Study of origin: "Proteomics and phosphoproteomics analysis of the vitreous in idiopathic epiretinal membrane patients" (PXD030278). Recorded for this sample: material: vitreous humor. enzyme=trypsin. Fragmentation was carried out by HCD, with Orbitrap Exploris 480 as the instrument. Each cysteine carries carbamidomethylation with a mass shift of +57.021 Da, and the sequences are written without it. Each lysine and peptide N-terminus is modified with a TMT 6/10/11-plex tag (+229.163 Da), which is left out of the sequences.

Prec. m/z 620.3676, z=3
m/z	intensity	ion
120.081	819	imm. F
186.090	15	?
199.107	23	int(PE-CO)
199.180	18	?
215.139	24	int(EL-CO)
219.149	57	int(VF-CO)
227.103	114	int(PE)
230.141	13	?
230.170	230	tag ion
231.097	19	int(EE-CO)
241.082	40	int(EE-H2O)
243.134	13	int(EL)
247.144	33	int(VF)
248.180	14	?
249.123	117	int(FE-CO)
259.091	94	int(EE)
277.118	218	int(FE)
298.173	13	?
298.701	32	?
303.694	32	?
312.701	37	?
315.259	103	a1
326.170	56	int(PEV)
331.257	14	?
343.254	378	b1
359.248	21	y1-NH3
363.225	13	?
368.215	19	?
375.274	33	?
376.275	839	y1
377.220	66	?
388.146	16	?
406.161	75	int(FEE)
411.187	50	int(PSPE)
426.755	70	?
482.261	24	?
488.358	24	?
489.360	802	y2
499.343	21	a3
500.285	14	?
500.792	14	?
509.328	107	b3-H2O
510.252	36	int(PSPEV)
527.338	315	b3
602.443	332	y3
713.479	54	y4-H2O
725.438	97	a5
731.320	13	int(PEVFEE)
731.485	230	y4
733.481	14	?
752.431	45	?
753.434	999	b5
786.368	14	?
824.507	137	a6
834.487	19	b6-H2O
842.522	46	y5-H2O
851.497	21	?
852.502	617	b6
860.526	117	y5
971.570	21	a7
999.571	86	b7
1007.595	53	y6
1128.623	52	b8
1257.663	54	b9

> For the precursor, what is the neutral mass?
Computed: 1858.081 Da. Method: (m/z − 1.00728) × 3.

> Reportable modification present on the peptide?
No, none to report.

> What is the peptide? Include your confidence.
IPSPEVFEELIK
How sure: almost certain, 99%